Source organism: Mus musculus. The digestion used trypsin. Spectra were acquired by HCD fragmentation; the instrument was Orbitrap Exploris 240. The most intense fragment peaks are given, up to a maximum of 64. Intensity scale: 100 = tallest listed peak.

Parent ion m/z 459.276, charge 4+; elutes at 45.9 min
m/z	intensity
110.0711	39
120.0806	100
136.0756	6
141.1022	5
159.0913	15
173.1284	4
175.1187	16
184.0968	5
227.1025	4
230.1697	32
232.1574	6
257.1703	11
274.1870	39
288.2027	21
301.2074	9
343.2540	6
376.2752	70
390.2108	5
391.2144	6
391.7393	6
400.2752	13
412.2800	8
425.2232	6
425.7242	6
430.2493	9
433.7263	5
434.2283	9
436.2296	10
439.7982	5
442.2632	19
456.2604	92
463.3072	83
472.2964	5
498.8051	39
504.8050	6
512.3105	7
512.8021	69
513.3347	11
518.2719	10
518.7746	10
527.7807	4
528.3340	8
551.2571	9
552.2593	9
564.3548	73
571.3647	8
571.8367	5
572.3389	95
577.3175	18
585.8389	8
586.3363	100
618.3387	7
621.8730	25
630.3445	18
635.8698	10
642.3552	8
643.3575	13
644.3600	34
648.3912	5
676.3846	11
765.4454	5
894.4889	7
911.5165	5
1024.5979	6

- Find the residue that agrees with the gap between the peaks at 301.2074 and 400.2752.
  Taking the difference yields 99.0678, in agreement with valine (V), residue mass 99.0684.

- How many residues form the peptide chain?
  12 residues long.

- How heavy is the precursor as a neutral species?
  1833.075 Da [(m/z − 1.00728) × 4].

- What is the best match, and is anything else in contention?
  [TMT6plex]-AVPREELFVTSK[TMT6plex]
P(correct): 99%

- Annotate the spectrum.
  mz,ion
120.0806,imm(F)
230.1697,cleaved tag
232.1574,y2++
301.2074,b1
376.2752,y1
391.7393,b5++
400.2752,b2
456.2604,b6++
463.3072,y2
512.8021,b7++
564.3548,y3
586.3363,b8++
635.8698,b9++
765.4454,b5-NH3
894.4889,b6-NH3
911.5165,b6
1024.5979,b7

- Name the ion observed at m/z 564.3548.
  The annotation at m/z 564.3548 is y3, which stands for the last 3 residues (TSK), charge 1+.

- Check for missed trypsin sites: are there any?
  1 found, after R4.

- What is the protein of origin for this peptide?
  Aldo-keto reductase family 1 member A1 (Akr1a1, Q9JII6), residues 69 to 80; it is shared, with other genes numbering 1.